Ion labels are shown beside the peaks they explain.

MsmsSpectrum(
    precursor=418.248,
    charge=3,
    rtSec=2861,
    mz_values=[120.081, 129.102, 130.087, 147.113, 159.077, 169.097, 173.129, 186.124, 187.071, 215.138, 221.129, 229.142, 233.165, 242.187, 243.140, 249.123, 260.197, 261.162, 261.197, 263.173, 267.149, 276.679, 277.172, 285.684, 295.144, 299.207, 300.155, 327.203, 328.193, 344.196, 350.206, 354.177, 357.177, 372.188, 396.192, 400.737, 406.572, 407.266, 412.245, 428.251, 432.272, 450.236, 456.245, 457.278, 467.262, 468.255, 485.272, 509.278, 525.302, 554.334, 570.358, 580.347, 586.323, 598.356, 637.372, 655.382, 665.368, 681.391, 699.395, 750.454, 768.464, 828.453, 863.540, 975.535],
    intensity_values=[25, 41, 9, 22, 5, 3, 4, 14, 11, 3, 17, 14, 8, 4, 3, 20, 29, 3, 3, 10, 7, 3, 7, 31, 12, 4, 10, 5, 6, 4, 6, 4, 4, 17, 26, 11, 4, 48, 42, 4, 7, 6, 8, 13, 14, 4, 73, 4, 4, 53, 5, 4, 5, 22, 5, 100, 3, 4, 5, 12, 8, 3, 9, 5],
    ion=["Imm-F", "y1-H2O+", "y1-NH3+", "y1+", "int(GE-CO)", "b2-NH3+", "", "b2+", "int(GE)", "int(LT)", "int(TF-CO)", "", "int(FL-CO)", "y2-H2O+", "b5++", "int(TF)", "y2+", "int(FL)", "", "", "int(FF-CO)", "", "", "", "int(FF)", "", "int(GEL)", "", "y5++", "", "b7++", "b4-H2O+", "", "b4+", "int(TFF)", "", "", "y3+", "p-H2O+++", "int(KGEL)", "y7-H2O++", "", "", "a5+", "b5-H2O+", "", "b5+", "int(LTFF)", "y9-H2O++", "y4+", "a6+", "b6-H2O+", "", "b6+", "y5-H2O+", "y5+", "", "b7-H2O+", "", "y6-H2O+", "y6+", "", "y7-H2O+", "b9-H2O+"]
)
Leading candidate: GKGELLTFFLK (high, 99%)
Chemical formula: C61H97N13O15
Calculated mass: 1251.7227 Da

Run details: Recorded for this sample: run type: standard. Peptide fragmentation: HCD. Material: synthetic peptides.